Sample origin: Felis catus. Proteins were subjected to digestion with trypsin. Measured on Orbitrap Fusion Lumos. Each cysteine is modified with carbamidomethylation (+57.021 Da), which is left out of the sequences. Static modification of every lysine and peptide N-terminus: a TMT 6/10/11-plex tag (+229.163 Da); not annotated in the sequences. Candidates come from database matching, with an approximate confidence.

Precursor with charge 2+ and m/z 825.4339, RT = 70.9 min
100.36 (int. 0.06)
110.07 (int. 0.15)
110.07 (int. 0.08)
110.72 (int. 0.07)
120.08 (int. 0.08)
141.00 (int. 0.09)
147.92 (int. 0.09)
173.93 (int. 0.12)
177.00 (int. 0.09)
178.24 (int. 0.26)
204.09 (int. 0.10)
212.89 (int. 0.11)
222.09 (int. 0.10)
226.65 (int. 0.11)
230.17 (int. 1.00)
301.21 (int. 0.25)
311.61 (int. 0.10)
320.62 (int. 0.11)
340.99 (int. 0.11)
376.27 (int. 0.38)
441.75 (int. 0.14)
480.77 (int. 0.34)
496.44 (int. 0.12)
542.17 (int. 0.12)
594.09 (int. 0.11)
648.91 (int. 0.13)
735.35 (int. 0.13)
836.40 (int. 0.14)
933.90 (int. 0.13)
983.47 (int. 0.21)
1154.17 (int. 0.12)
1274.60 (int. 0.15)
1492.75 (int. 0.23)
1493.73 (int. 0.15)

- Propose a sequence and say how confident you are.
  ASSEMTFYQK
Probability correct: 99%
Alternative assignments: none

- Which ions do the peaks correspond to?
  230.17	tag ion
376.27	y1
301.21	b1
983.47	b7
1274.60	b9
836.40	b6
735.35	b5
120.08	immonium F

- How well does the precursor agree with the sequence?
  Theoretical m/z 825.4341; mass error -0.2 ppm.

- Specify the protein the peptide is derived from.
  Membrane insertase YidC/Oxa/ALB C-terminal domain-containing protein (OXA1L, A0ABI7XJ16), residues 198 to 207.

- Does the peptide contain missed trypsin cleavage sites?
  No site was missed.